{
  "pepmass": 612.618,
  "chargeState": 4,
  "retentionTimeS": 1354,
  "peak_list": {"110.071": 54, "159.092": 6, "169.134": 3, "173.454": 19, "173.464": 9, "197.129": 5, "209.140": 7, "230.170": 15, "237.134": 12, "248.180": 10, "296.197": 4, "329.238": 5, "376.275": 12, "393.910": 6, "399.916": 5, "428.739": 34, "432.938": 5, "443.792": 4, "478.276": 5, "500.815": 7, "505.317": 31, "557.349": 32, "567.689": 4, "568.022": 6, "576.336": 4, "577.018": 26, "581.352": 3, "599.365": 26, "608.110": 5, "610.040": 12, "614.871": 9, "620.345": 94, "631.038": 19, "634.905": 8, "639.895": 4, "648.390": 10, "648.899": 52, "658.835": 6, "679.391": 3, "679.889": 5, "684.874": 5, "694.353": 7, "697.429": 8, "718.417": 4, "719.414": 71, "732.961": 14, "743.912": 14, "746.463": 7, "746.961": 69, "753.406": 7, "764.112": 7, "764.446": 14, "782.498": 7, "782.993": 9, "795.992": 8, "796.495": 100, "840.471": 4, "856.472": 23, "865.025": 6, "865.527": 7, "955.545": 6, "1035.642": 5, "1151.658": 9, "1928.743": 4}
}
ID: (+229.16)-VLDGPEK(+229.16)VPVVHVDEK(+229.16) [high]
Modified residues: a TMT 6/10/11-plex tag on the N-terminus, a TMT 6/10/11-plex tag on K7 and a TMT 6/10/11-plex tag on K16
Matched intensity: 78%
Cleavages seen: 12 of 15
Protein: Nuclear pore membrane glycoprotein 210 (NUP210, Q8TEM1)
Protein positions: 1322-1337
Neutral mass: 2446.443 Da
Residues the ladder does not order: L2-D3, G4-E6
What each peak is: 110.071 imm H, 169.134 internal VP-CO, 197.129 internal VP, 209.140 internal VH-CO, 230.170 intact tag, 237.134 internal VH, 296.197 internal VPV, 329.238 b1, 376.275 y1, 428.739 y5++, 478.276 y6++, 505.317 y2, 557.349 b3, 576.336 y8++, 577.018 b12+++, 599.365 b7++, 608.110 prec-H2O++++, 610.040 b13+++, 620.345 y3, 631.038 y13+++, 639.895 b8-H2O++, 648.390 b14+++, 648.899 b8++, 697.429 b9++, 719.414 y4, 746.961 b10++, 795.992 y10-NH3++, 796.495 b11++, 840.471 b6, 856.472 y5, 865.025 b12++, 865.527 b12++ isotope, 955.545 y6, 1151.658 y8

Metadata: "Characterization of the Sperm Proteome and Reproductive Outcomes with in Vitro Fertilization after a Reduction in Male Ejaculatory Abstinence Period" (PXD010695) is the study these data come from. Sample source (organism): Homo sapiens. Digestion protease: trypsin. Tandem mass spectra were obtained on Orbitrap Fusion by means of HCD fragmentation.